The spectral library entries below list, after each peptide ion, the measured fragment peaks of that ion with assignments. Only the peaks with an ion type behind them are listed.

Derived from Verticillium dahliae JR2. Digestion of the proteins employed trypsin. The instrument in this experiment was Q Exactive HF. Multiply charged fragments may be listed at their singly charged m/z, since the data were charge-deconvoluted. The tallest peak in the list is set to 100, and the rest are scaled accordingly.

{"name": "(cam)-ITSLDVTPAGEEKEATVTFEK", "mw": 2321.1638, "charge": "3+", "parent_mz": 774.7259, "mz": [173.128, 187.108, 201.124, 215.103, 229.116, 244.167, 254.149, 258.146, 272.162, 276.155, 316.150, 341.182, 355.160, 359.189, 415.220, 417.196, 423.225, 524.271, 587.312, 724.378, 795.419, 818.903, 924.465, 1017.481, 1052.567, 1076.518, 1367.657, 1438.728, 1535.769, 1636.792, 2051.006], "i": [6, 3, 10, 3, 3, 26, 19, 4, 14, 5, 31, 24, 3, 3, 4, 15, 12, 16, 4, 3, 4, 16, 4, 3, 4, 3, 14, 4, 100, 10, 21], "ann": ["int SL-CO", "int DV-CO", "int SL", "int DV", "int LD", "a2", "b2-H2O", "y2-H2O", "b2", "y2", "int SLD", "b3-H2O", "int PAGE", "b3", "int SLDV", "int TSLD", "y3", "y4", "b5", "y6", "y7", "y15++", "y8", "y19-NH3++", "y9", "y20++", "y12", "y13", "y14", "y15", "y19"]}
Estimated probability: 0.85

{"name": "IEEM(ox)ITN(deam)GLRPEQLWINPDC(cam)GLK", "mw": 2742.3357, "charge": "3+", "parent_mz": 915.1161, "mz": [213.087, 215.139, 233.132, 243.134, 259.072, 261.126, 277.085, 317.217, 355.163, 372.177, 388.118, 390.166, 406.129, 477.249, 519.212, 592.278, 604.304, 632.292, 689.329, 803.372, 1048.010, 1102.527, 1104.552, 1113.076, 1154.590, 1186.595, 1215.625, 1251.103, 1569.766, 1895.979, 2011.006, 2112.051, 2225.118], "i": [2, 28, 3, 25, 7, 3, 13, 2, 3, 16, 12, 3, 8, 33, 22, 3, 4, 3, 58, 38, 6, 17, 3, 19, 4, 4, 3, 3, 4, 43, 43, 100, 23], "ann": ["int PD", "a2", "int M(ox)I-CO", "b2", "int EM(ox)-H2O", "int M(ox)I", "int EM(ox)", "y3", "int PEQ", "b3", "int EEM(ox)-H2O", "int EM(ox)I", "int EEM(ox)", "y4", "b4", "y5", "a5", "b5", "y6", "y7", "y18-NH3++", "y9", "y19-NH3++", "y19++", "y20-CH4SO++", "y20++", "y10", "y21++", "y13", "y16", "y17", "y18", "y19"]}
Estimated probability: 0.98

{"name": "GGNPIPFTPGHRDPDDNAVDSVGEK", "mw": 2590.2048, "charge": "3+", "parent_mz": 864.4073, "mz": [183.149, 211.144, 212.104, 217.134, 229.093, 245.129, 309.120, 325.187, 326.146, 333.177, 346.176, 411.235, 422.203, 432.248, 439.229, 519.277, 563.268, 634.305, 733.372, 918.454, 1033.477, 1068.003, 1245.562, 1807.816, 1908.867, 2055.931, 2135.970, 2152.989, 2363.104], "i": [17, 3, 2, 4, 20, 5, 11, 2, 24, 10, 6, 10, 16, 3, 4, 15, 1, 6, 2, 10, 7, 4, 10, 19, 6, 4, 9, 100, 3], "ann": ["int PI-CO", "int PI", "int NP", "int PF-CO", "b3", "int PF", "b4-NH3", "int NPI", "b4", "y3", "int PFT", "a5", "b5-NH3", "y4", "b5", "y5", "int PGHRD", "y6", "y7", "y9", "y10", "y20-H2O++", "y12", "y17", "y18", "y19", "y20-NH3", "y20", "y22"]}
Estimated probability: 0.99